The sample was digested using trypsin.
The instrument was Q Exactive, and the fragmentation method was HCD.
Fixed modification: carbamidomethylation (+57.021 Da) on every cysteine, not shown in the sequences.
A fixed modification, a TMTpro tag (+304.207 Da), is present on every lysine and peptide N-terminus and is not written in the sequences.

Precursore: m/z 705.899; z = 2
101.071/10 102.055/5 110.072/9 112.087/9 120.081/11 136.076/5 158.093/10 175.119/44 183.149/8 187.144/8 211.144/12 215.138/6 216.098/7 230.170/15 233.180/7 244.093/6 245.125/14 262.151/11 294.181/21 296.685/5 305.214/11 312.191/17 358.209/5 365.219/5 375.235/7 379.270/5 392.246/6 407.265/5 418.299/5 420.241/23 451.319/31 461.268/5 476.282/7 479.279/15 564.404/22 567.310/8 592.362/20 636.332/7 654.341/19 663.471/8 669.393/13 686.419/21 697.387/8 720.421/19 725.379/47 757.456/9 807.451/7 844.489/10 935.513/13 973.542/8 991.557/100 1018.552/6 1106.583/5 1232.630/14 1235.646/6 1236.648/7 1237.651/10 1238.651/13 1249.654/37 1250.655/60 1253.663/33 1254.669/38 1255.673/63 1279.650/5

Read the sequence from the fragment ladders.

Precursor m/z = 705.899, charge = 2+, neutral mass = 1409.783 Da.

y ladder, starting at 19.018 for water plus a proton, read from the C-terminus:
y1 175.119: +156.101 = R
y2 262.151: +87.032 = S
y3 375.235: +113.084 = L/I
y4 476.282: +101.047 = T
y6 686.419: +210.137 = maybe L/I + P; order not shown
y7 757.456: +71.037 = A
y8 844.489: +87.033 = S
y9 991.557: +147.068 = F
Step from the last y ion to MH+: 419.23 = D with the terminal +304.21

b ions read from the N-terminal end; the starting point is a proton (1.007):
b1 420.241: +419.234 = D with the terminal +304.21
b2 567.310: +147.069 = F
b3 654.341: +87.031 = S
b4 725.379: +71.038 = A
b6 935.513: +210.134 = maybe L/I + P; order not shown

Together the steps give DFSA[210.134 Da]TLSR, with each open stretch written as its mass. Read L as L or I.

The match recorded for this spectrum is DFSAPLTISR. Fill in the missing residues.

PL weighs 210.137, for the gap of 210.134.
Peptide mass: 1409.784 Da (calculated).

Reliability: near certain, 99%
Ion assignments:
991.557  y9
725.379  b4
175.119  y1
420.241  b1
686.419  y6
294.181  int(PLT-H2O)
654.341  b3
312.191  int(PLT)
245.125  y2-NH3
669.393  y6-NH3
935.513  b6
211.144  int(PL)
120.081  F immonium
305.214  intact tag
262.151  y2
158.093  y1-NH3
844.489  y8
757.456  y7
112.087  R-NH3 immonium
567.310  b2
183.149  int(PL-CO)
187.144  int(LT-CO)
697.387  precursor-NH3^2
973.542  y9-H2O
476.282  y4
636.332  b3-H2O
375.235  y3
392.246  a1
215.138  int(LT)
1018.552  b7-H2O
358.209  y3-NH3